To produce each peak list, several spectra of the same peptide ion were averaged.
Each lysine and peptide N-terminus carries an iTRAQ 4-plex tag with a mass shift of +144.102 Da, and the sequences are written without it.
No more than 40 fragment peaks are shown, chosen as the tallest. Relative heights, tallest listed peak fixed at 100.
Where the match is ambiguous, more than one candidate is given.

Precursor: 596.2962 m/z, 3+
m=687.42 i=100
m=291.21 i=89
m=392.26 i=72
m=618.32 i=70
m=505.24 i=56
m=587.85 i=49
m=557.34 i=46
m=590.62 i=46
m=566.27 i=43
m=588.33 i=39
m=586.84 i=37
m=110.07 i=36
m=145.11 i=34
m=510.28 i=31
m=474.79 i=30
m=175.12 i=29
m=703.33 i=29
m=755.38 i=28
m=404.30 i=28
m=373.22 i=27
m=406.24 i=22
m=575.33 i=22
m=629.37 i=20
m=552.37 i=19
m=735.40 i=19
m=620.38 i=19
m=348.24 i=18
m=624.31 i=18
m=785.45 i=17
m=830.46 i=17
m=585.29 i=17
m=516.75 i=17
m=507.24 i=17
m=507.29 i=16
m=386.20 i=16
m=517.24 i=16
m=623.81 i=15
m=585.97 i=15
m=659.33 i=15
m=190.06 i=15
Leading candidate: IDHFNFNHLNTDR 99%
Mods: only the fixed ones
Chemical formula: C76[13C]3H115N24[15N]O23
Calculated monoisotopic mass: 1785.8669 Da
Share of listed intensity explained: 31%
Cleavages seen: 7 of 12
Marked peaks:
- immonium H, 110.07
- intact tag, 145.11
- y(1), 175.12
- b(2), 373.22
- b(5)++, 386.20
- y(4), 505.24
- b(3), 510.28
- b(8)++, 585.29
- prec-NH3+++, 590.62
- y(5), 618.32
- y(6), 755.38

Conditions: Sample source (organism): Plasmodium falciparum. Fragmentation mode: HCD.